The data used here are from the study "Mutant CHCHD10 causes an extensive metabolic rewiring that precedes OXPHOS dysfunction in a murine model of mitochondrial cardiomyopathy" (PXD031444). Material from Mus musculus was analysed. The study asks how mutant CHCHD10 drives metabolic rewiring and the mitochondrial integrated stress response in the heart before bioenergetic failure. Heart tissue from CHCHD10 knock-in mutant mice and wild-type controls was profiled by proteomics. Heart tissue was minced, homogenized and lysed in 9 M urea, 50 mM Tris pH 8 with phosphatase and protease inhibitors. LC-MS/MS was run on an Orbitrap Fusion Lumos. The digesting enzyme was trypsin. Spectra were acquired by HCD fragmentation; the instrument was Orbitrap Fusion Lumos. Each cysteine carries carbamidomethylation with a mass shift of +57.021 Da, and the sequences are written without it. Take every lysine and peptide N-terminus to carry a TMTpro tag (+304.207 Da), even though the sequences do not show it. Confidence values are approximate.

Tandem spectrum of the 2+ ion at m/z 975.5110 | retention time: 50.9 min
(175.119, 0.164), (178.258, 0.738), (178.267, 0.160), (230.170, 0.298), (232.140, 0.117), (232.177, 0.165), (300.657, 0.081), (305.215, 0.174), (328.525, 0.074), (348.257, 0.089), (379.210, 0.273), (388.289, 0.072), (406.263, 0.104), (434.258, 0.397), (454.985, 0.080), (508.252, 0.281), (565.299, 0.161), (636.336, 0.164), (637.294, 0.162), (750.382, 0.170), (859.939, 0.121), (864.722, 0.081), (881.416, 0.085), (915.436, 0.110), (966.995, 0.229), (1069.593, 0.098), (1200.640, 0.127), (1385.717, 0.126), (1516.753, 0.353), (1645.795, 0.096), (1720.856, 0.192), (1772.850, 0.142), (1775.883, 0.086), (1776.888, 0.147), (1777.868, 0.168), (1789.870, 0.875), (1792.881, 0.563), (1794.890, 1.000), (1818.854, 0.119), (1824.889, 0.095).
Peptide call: EMANMKEEFGR (confident, 99%)
Modifications: only the fixed ones | Backbone bonds with an ion: 10 of 10 | Protein: Myosin-6 (Myh6, Q02566) | Location: 850-860 | Neutral mass: 1949.007 Da | Residues whose order the peaks leave open: none
Labelled peaks:
* 175.119 = y1
* 232.140 = y2
* 379.210 = y3
* 508.252 = y4
* 637.294 = y5
* 1069.593 = y6
* 1200.640 = y7
* 1385.717 = y9
* 1516.753 = y10
* 434.258 = b1
* 565.299 = b2
* 636.336 = b3
* 750.382 = b4
* 881.416 = b5
* 859.939 = b9^2+
* 1775.883 = b10
* 406.263 = a1
* 966.995 = prec-NH3^2+
* 305.215 = tag ion
* 1776.888 = b10 iso1